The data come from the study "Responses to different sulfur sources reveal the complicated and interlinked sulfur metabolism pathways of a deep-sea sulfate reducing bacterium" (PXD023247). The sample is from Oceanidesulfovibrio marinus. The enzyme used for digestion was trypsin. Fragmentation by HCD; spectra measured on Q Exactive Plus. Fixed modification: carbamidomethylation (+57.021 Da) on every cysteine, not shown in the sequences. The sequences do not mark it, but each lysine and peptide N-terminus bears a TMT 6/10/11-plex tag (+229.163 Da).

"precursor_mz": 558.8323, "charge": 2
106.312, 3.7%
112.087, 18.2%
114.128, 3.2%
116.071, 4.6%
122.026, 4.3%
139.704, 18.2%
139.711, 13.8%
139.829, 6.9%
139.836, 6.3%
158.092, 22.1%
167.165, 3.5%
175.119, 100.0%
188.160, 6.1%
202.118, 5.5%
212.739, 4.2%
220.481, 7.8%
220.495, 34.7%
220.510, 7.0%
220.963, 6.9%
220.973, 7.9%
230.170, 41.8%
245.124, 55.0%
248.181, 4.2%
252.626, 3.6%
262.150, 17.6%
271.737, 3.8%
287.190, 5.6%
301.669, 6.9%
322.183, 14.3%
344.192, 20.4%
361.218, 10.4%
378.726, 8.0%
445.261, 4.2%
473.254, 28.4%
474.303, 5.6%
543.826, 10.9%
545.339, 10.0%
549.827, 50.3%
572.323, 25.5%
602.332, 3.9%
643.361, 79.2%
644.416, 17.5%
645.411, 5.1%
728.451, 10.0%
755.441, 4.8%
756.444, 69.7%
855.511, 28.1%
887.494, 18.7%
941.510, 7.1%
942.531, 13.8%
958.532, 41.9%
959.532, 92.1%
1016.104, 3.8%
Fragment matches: 175.119 = y1 +R, 262.150 = y2 +S, 361.218 = y3 +V, 474.303 = y4 +I, 545.339 = y5 +A, 287.190 = b1 +G, 473.254 = b3 +GE, 572.323 = b4 +V, 643.361 = b5 +A, 756.444 = b6 +I, 855.511 = b7 +V, 158.092 = y1-NH3, 245.124 = y2-NH3, 344.192 = y3-NH3, 755.441 = y7-H2O, 445.261 = a3, 728.451 = a6, 549.827 = prec-H2O(2+), 112.087 = R-NH3 immonium, 230.170 = tag ion
Assignment: GGEVAIVSR
Conf.: very high
Modifications: only the fixed ones
Elemental formula: C45[13C]4H86N13[15N]O15
Precursor error: -0.1 ppm
Bond coverage: 7 of 8
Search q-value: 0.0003
Neutral mass: 1115.650 Da
Order not shown by the fragments: G2-E3